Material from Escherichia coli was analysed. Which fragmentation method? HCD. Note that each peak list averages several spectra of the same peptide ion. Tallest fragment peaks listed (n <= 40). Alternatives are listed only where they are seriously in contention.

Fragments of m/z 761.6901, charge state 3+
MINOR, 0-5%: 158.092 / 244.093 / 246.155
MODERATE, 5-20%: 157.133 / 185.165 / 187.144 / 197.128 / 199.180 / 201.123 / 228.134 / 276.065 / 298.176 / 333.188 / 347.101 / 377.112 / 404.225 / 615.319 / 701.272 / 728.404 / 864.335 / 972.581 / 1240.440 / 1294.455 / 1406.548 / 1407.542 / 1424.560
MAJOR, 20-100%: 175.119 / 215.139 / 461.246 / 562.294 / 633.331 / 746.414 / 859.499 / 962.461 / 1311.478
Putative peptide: LNGDN(+0.98)GEYTC(+57.02)DALIIATGASAR
Estimated confidence: more likely than not
Alternatives: LN(+0.98)GDNGEYTC(+57.02)DALIIATGASAR (less likely)
Too few site-determining ions to place the modification firmly.
Protein match: Thioredoxin reductase (trxB, P0A9P4)
Residues: 97-118
Organism: Escherichia coli
Ion assignments (best match):
158.092 → y1-NH3
175.119 → y1
228.134 → b2
246.155 → y2
276.065 → internal-C(+57.02)D
333.188 → y3
347.101 → internal-C(+57.02)DA
377.112 → internal-TC(+57.02)D
404.225 → y4
461.246 → y5
562.294 → y6
615.319 → y7-H2O
633.331 → y7
701.272 → b7
728.404 → y8-H2O
746.414 → y8
859.499 → y9
864.335 → b8
972.581 → y10
1240.440 → b11
1294.455 → b12-NH3
1311.478 → b12
1406.548 → b13-H2O
1407.542 → b13-NH3
1424.560 → b13